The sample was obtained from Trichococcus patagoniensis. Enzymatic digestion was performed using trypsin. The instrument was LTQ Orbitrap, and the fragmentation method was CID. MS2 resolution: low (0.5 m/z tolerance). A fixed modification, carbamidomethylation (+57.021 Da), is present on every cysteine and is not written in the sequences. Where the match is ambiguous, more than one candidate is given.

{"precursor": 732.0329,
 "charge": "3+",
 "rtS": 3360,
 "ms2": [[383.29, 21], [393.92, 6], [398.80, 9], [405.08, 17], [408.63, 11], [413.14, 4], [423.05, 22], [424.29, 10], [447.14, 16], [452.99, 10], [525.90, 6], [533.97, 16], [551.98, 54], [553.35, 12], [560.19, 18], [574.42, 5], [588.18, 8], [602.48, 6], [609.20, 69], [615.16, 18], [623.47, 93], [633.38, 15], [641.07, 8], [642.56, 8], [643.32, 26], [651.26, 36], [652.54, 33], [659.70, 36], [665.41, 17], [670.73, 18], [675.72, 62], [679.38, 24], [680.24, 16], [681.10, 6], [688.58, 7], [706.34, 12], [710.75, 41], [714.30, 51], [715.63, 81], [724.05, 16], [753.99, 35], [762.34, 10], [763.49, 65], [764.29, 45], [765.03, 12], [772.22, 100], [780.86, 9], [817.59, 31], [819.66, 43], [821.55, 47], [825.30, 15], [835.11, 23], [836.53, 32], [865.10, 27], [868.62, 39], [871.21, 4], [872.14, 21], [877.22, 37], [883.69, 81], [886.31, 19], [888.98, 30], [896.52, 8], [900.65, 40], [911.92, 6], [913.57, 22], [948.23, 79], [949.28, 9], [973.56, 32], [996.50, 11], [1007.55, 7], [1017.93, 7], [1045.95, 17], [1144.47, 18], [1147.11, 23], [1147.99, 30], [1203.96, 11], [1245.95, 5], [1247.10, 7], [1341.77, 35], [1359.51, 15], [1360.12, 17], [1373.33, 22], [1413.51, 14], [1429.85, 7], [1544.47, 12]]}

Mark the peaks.
- 405.08: y3-H2O+
- 423.05: y3+
- 551.98: y4+
- 560.19: a5+
- 574.42: b10++
- 588.18: b5+
- 623.47: b11++
- 651.26: y5+
- 715.63: b13++
- 763.49: b14-H2O++
- 772.22: b14++ or b7-H2O+
- 821.55: b15++
- 835.11: y7+
- 871.21: b8-H2O+
- 883.69: y15++
- 886.31: b16++
- 948.23: y8+ or y16++
- 996.50: y17-H2O++
- 1359.51: b12+

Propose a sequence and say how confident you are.
1) AINECTTVEEVIALVEEM[+15.9949]K - firm, 99%